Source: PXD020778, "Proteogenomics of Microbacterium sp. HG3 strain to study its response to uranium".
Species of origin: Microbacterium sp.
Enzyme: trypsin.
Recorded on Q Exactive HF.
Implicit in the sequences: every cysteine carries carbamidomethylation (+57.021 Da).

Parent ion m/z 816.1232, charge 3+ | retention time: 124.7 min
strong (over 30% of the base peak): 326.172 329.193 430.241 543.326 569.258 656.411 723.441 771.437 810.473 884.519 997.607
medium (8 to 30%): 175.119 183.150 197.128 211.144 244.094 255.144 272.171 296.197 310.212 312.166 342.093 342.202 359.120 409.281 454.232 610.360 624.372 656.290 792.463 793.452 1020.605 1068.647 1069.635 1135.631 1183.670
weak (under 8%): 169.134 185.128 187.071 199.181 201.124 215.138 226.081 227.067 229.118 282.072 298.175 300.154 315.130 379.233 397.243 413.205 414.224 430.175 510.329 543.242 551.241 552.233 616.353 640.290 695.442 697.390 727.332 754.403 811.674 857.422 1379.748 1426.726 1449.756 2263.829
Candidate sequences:
  LPVVTNVSPLDQDALIDILTGPR - 0.99
Modified residues: none | Calculated monoisotopic mass: 2445.3479 Da | Matched intensity: 90% | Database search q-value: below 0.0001 | Observed mass: 2445.348 Da | Order not fixed by the main ion series: L1-P2, P9-L10
Identified fragments:
169.134,internal PV-CO
175.119,y1
183.150,a2
185.128,internal AL
187.071,internal DA
197.128,internal PV
201.124,internal VT
211.144,b2
215.138,internal LT
229.118,internal LD
244.094,internal DQ
255.144,y2-NH3
272.171,y2
296.197,internal PVV
298.175,internal SPL
300.154,internal DAL
310.212,b3
312.166,y3-NH3
315.130,internal QDA
326.172,internal PLD
329.193,y3
342.202,internal LID
359.120,internal DQD
397.243,internal PVVT
409.281,b4
413.205,internal SPLD
430.241,y4
454.232,internal PLDQ
510.329,b5
543.326,y5
569.258,internal PLDQD
610.360,internal PVVTNV
624.372,b6
640.290,internal PLDQDA
656.411,y6
695.442,a7
723.441,b7
754.403,y7-NH3
771.437,y7
792.463,b8-H2O
793.452,b8-NH3
810.473,b8
884.519,y8
997.607,y9
1020.605,b10
1068.647,y10
1135.631,b11
1183.670,y11
1449.756,b14